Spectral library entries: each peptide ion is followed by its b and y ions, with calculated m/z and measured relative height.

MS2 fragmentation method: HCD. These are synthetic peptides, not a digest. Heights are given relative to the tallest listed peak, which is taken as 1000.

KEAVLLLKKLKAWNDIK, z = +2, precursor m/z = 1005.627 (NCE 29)
1583.004 | 160 y13
1469.920 | 140 y12
1356.836 | 280 y11
1335.909 | 100 b12
1243.752 | 340 y10
1136.776 | 240 b10
1115.657 | 460 y9
1023.693 | 170 b9
987.562 | 320 y8
941.580 | 240 y16^2
932.575 | 1000 b16^2
895.598 | 260 b8
877.059 | 290 y15^2
876.033 | 970 b15^2
874.478 | 310 y7
767.503 | 460 b7
746.383 | 330 y6
675.346 | 160 y5
654.419 | 380 b6
541.334 | 280 b5
489.267 | 240 y4
428.250 | 150 b4
260.197 | 170 y2
258.145 | 80 b2
147.113 | 90 y1

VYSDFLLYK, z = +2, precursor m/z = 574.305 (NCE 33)
1048.535 | 300 y8
885.472 | 1000 y7
798.440 | 130 y6
683.413 | 160 y5
536.344 | 60 y4
423.260 | 220 y3
310.176 | 270 y2
263.139 | 170 b2
147.113 | 120 y1

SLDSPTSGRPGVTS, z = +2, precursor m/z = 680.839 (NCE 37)
1160.554 | 330 y12
1154.580 | 10 b12
1055.512 | 20 b11
1045.527 | 310 y11
958.495 | 1000 y10
901.437 | 40 b9
861.442 | 420 y9
760.395 | 390 y8
673.363 | 230 y7
616.341 | 30 y6
479.751 | 190 y10^2
460.240 | 190 y5
403.182 | 70 b4
337.185 | 30 y7^2
316.150 | 520 b3
207.098 | 150 y2
201.123 | 740 b2
106.050 | 20 y1

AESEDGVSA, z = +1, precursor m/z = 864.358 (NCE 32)
775.310 | 80 b8
688.278 | 230 b7
589.210 | 380 b6
532.189 | 330 b5
448.204 | 50 y5
417.162 | 220 b4
333.177 | 30 y4
288.119 | 570 b3
201.087 | 1000 b2
177.087 | 390 y2

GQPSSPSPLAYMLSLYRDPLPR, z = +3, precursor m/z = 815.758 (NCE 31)
1130.593 | 700 y20^2
1087.551 | 50 b20^2
1082.067 | 240 y19^2
1038.551 | 280 y18^2
995.035 | 690 y17^2
946.509 | 110 y16^2
902.993 | 190 y15^2
854.466 | 30 y14^2
797.924 | 60 y13^2
762.406 | 40 y12^2
680.874 | 20 y11^2
482.309 | 1000 y4
457.204 | 30 b5
283.140 | 10 b3
272.172 | 30 y2
186.087 | 330 b2
175.119 | 20 y1

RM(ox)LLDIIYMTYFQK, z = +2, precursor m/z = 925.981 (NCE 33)
1429.722 | 256 b11
1266.658 | 295 b10
1093.539 | 282 y8
1034.570 | 500 b8
980.455 | 231 y7
871.507 | 1000 b7
817.391 | 231 y6
758.423 | 321 b6
686.351 | 218 y5
645.339 | 333 b5
633.833 | 244 b10^2
585.303 | 333 y4
517.789 | 397 b8^2
436.257 | 321 b7^2
422.240 | 769 y3
275.171 | 539 y2
147.113 | 526 y1